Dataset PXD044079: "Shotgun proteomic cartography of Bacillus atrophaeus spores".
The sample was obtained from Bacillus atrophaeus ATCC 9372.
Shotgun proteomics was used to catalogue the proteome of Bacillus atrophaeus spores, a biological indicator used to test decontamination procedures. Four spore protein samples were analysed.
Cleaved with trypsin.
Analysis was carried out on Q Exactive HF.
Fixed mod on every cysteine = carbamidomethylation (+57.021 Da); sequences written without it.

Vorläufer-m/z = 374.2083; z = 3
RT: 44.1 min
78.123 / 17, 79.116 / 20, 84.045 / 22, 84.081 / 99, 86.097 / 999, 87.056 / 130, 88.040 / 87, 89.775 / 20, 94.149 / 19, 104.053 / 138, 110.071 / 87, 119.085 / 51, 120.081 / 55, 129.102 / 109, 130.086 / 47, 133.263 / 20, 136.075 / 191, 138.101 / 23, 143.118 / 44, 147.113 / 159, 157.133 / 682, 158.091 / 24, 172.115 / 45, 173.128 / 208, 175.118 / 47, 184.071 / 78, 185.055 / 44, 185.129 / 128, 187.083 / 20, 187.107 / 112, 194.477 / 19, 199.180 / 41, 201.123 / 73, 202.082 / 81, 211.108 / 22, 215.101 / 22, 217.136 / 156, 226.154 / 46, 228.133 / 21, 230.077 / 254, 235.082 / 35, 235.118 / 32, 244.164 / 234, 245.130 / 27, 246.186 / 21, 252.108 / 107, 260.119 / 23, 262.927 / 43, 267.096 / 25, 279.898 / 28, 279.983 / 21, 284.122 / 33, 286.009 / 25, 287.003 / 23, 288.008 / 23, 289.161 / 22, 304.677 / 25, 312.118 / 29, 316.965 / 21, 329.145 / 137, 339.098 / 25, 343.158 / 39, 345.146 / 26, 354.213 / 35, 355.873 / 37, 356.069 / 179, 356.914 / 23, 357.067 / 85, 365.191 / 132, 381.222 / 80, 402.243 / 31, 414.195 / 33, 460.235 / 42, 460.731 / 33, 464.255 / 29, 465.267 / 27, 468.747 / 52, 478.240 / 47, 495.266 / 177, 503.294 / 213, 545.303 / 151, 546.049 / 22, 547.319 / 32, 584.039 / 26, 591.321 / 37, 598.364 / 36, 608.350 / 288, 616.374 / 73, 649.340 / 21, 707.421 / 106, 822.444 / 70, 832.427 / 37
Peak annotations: {"immonium L/I": 86.10, "a2": 157.13, "y5": 608.35, "internal ND": 230.08, "y2": 244.16, "y4": 495.27, "y1": 147.11, "internal NDV": 329.15, "internal LNH": 365.19, "immonium N": 87.06, "b2": 185.13, "internal DV-CO": 187.11, "y1-H2O": 129.10, "internal NH": 252.11, "y6": 707.42, "immonium K-NH3": 84.08, "immonium D": 88.04, "immonium H": 110.07, "internal ND-CO": 202.08, "y3": 381.22, "y7": 822.44, "y8++": 468.75, "y1-NH3": 130.09, "y4-NH3": 478.24, "y2-H2O": 226.15, "y8-NH3++": 460.24, "internal LND": 343.16, "y5-NH3": 591.32, "y6++": 354.21, "b4": 414.20, "internal HP": 235.12, "y5++": 304.68, "internal DV": 215.10, "internal LN": 228.13}
Candidate sequences:
#1 ALNDVLNHPK | very strong, 99%
Chemical formula: C49H81N15O15; Theoretical neutral mass: 1119.6037 Da; Taxon: Bacillus atrophaeus; Residues the ladder does not order: A1-L2